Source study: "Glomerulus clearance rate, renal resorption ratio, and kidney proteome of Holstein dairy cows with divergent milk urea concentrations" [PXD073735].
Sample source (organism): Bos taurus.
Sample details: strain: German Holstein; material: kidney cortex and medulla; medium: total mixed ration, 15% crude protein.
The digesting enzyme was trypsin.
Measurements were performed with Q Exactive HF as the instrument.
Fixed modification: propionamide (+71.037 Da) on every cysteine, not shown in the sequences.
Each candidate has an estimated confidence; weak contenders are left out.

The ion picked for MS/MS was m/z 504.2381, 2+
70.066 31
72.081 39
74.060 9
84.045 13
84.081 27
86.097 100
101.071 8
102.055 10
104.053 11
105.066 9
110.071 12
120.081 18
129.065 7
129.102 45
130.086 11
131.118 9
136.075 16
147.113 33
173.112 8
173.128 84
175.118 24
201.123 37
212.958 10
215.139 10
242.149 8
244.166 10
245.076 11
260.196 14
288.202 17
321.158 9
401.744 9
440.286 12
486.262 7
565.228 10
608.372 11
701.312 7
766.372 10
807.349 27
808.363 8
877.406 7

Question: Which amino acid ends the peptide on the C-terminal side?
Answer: Lysine (K).

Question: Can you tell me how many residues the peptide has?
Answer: 8 amino acid residues.

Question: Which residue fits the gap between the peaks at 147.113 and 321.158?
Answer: Peak-to-peak difference 174.045; matches cysteine (C) with propionamide, residue mass 174.046.

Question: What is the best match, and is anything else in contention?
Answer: TVLEDECK
Estimated probability: 98%

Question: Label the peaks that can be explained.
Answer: V immonium = 72.08, a1 = 74.06, E-H2O immonium = 84.05, K-NH3 immonium = 84.08, L/I immonium = 86.10, E immonium = 102.06, y1-H2O = 129.10, y1-NH3 = 130.09, y1 = 147.11, a2 = 173.13, b2 = 201.12, int(ED) = 245.08, y2 = 321.16, y4 = 565.23, y6 = 807.35

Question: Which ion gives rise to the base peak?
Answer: Ion: L/I immonium. m/z: 86.097. Corresponds to the immonium ion of leucine or isoleucine.